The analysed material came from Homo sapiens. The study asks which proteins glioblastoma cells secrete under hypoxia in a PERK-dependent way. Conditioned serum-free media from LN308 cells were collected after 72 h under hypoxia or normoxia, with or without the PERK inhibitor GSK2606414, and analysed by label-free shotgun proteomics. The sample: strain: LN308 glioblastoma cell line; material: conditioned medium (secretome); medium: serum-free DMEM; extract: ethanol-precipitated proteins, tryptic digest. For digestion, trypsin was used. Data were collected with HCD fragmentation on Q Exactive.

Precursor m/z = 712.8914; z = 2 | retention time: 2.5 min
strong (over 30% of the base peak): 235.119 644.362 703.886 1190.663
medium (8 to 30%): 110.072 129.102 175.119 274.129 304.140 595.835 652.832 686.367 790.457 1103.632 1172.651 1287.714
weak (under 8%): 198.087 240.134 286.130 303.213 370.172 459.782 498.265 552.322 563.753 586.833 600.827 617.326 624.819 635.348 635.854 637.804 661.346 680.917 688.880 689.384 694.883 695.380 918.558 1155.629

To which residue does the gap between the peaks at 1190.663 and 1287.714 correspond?
For a gap of 97.051, the match is proline (P), with residue mass 97.053.

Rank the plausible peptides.
HPSGQKPNYIKR [99%]

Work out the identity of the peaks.
y1 175.119 | y2 303.213 | y6 790.457 | y7 918.558 | y7++ 459.782 | y9 1103.632 | y9++ 552.322 | y10 1190.663 | y10++ 595.835 | y11 1287.714 | y11++ 644.362 | b2 235.119 | y10-H2O 1172.651 | y10-H2O++ 586.833 | y11-NH3++ 635.854 | b3-H2O 304.140 | precursor-H2O++ 703.886 | internal PSGQ 370.172 | internal PSGQK 498.265 | imm H 110.072